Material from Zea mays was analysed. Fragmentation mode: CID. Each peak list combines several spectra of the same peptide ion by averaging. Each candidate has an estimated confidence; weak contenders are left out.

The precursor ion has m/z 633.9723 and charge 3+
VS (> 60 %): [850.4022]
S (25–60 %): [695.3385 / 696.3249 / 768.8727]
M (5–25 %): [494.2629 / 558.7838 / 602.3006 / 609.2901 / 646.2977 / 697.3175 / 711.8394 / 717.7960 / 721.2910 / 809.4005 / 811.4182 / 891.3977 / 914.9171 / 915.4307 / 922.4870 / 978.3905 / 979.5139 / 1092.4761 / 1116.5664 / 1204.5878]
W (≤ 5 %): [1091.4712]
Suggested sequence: AEYFWSHGLISDATFR - 99%
Backbone bonds with an ion: 12 of 15
Marked peaks: 850.4022 = y14++, 696.3249 = y6, 768.8727 = y13++, 695.3385 = y12++, 609.2901 = y5, 914.9171 = y15++, 809.4005 = y7, 494.2629 = y4, 979.5139 = y9, 602.3006 = y11++, 697.3175 = y6 M+1, 915.4307 = y15++ M+1, 558.7838 = y10++, 922.4870 = y8, 1116.5664 = y10, 978.3905 = b8, 646.2977 = b11++, 1091.4712 = b9